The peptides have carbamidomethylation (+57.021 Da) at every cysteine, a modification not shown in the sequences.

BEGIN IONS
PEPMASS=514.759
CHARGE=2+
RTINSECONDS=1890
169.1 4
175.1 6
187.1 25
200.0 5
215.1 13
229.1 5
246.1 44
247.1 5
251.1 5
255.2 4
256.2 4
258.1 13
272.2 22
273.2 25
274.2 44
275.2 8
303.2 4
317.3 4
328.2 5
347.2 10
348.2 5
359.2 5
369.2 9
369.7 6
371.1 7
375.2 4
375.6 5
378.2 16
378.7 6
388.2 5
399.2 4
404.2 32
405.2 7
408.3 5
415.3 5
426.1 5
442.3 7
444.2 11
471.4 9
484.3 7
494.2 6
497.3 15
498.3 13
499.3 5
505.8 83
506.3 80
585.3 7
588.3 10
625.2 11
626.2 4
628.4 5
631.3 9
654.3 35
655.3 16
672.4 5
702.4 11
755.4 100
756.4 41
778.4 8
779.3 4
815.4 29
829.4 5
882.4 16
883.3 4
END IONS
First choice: SWTHIGAEK (prob. 98%)
Modifications: none
Chemical formula: C46H69N13O14
Calculated mass: 1027.5087 Da
Intensity explained: 55%
Protein's organism: Prymnesium parvum
Precursor neutral mass: 1027.503 Da
Peaks accounted for:
404.2,y4
654.3,y6 +HI
755.4,y7 +T
378.2,y7++
471.4,y8++ +W
274.2,b2 +SW
375.2,b3 +T
625.2,b5 +HI
882.4,b8 +GAE
258.1,y2-H2O
369.2,y7-H2O++
256.2,b2-H2O
494.2,b4-H2O
246.1,a2
484.3,a4
347.2,y3 or a3
505.8,parent-H2O++
405.2,y4 iso1
626.2,b5 iso1
655.3,y6 iso1
756.4,y7 iso1
883.3,b8 iso1

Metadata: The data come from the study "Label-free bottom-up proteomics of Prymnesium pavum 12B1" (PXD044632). The sample was prepared from Prymnesium parvum. The peptides come from proteins digested with trypsin. Mass spectrometer Orbitrap Fusion, fragmentation CID. Fragments were measured at unit resolution, so match them within 0.5 m/z.